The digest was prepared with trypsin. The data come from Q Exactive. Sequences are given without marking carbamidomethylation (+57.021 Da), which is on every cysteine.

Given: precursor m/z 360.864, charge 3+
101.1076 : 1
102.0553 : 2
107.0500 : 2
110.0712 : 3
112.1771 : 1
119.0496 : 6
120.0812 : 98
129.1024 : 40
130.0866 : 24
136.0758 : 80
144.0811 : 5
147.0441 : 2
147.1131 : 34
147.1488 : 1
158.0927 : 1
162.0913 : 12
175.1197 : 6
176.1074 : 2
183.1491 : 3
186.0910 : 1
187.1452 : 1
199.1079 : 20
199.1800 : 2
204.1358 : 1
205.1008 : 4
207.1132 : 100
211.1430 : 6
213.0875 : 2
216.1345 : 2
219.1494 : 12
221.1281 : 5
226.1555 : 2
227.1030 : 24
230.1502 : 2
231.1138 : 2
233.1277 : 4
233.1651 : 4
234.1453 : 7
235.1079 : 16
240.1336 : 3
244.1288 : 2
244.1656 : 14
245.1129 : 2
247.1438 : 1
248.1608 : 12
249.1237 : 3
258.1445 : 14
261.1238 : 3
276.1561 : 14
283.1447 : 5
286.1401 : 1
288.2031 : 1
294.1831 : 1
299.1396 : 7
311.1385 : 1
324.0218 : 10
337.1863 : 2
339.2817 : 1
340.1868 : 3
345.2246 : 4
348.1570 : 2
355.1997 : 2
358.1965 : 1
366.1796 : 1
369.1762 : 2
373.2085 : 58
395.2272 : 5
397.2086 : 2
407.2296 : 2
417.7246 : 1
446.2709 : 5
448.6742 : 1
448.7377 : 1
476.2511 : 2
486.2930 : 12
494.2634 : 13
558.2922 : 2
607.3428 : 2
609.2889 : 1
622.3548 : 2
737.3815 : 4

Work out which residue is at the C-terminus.
Lysine (K).

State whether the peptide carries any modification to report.
No, nothing to report.

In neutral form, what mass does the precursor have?
It comes to 1079.570 Da, via (m/z − 1.00728) × 3.

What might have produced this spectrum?
VFPDKPYSK (99%)

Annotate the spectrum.
ion	m/z
y1	147.11
y2	234.15
y3	397.21
y3(2+)	199.11
y4	494.26
y5	622.35
y6	737.38
y7(2+)	417.72
b2	247.14
y1-H2O	129.10
y1-NH3	130.09
y2-H2O	216.13
y4-H2O	476.25
a2	219.15
internal-PYS	348.16
imm. K	101.11
imm. F	120.08
imm. Y	136.08